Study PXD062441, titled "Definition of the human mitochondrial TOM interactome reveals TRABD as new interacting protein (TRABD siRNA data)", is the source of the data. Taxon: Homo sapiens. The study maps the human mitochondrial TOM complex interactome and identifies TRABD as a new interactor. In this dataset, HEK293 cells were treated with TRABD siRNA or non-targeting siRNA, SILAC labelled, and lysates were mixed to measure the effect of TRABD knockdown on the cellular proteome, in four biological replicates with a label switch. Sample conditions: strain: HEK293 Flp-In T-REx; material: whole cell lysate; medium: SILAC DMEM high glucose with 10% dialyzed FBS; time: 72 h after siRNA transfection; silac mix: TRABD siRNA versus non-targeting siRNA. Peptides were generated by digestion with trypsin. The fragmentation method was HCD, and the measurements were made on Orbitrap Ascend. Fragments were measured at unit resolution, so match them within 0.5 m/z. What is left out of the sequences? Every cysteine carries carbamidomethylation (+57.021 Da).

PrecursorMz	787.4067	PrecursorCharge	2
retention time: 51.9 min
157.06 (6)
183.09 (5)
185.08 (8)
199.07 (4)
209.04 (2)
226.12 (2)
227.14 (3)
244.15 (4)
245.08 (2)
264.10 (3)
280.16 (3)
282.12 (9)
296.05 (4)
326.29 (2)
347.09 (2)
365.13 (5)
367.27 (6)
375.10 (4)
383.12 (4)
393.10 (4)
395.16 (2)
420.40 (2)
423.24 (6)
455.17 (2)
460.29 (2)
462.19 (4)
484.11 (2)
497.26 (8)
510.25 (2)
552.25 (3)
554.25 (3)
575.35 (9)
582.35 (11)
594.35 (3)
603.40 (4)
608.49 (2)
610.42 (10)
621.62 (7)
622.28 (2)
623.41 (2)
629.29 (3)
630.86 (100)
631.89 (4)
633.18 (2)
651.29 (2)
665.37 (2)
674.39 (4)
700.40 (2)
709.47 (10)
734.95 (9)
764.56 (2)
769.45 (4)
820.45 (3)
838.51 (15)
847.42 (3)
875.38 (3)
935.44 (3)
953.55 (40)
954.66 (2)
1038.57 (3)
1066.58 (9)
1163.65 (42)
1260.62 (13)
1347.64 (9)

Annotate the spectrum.
- y1, 185.08
- a2, 199.07
- b2-H2O, 209.04
- b2, 227.14
- y2-H2O, 264.10
- y2, 282.12
- b3-H2O, 296.05
- y3-H2O, 365.13
- b4-H2O, 393.10
- y4, 497.26
- y10(2+), 582.35
- b6-H2O, 603.40
- y5, 610.42
- y11(2+), 630.86
- y12(2+), 674.39
- y6, 709.47
- y7-H2O, 820.45
- y7, 838.51
- b8-H2O, 847.42
- y8-H2O, 935.44
- y8, 953.55
- y8 iso1, 954.66
- y9, 1066.58
- y10, 1163.65
- y11, 1260.62
- y12, 1347.64

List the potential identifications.
EPSPPIDEVINTPR[Label:13C(6)15N(4)]
How sure: 99%

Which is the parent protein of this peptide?
Importin subunit alpha-7 (KPNA6, O60684), residues 111 to 124.